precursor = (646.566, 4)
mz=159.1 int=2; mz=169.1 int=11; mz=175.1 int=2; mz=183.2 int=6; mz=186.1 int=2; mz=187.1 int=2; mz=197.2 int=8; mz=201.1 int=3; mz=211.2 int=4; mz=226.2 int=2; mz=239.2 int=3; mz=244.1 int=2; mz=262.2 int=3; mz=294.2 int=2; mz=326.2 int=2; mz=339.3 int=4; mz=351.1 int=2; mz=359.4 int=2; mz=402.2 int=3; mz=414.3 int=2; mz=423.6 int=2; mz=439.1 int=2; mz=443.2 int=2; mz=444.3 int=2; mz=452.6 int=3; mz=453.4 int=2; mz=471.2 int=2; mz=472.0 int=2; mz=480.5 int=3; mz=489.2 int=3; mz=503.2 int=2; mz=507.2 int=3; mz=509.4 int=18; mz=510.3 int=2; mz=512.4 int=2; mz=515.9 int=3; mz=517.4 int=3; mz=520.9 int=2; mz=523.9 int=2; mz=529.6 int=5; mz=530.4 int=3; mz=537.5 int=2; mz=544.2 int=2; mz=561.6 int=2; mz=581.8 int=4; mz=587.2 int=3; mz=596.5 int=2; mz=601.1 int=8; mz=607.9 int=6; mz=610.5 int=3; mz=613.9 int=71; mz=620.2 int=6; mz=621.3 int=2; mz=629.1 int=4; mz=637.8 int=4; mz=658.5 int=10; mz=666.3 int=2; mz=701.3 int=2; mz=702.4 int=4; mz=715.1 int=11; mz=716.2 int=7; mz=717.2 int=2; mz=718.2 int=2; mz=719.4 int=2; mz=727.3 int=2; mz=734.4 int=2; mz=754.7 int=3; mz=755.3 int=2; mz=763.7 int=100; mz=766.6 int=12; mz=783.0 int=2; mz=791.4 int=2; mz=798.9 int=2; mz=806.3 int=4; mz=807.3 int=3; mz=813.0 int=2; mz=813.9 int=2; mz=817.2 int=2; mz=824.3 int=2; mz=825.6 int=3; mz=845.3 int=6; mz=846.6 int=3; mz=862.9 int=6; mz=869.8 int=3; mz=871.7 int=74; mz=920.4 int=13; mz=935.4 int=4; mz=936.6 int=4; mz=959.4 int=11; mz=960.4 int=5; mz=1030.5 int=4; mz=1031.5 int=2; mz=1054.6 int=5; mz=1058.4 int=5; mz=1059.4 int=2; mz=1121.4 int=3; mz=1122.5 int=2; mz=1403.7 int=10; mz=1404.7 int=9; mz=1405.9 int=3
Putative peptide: GRNDSGEENVPLDLTREPSDNLR
Posterior probability: 0.99
Source protein: Rapamycin-insensitive companion of mTOR (RICTOR, Q6R327)
Residues: 17-39
Protein's organism: Homo sapiens
What each peak is:
ion	m/z
a2	186.1
b2-NH3	197.2
y3	402.2
b4	443.2
y13+++	509.4
y4	517.4
y10++	601.1
y11++	658.5
y6	701.3
y12++	715.1
y13++	763.7
b8	845.3
b9	959.4
b9 isotope	960.4
b10	1058.4
b10 isotope	1059.4

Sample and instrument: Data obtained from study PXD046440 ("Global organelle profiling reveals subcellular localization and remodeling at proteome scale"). The study's record names Homo sapiens and Human coronavirus OC43. Proteins were digested with trypsin. Measured on Orbitrap Fusion Lumos (HCD). Fragment m/z values are accurate only to about 0.5.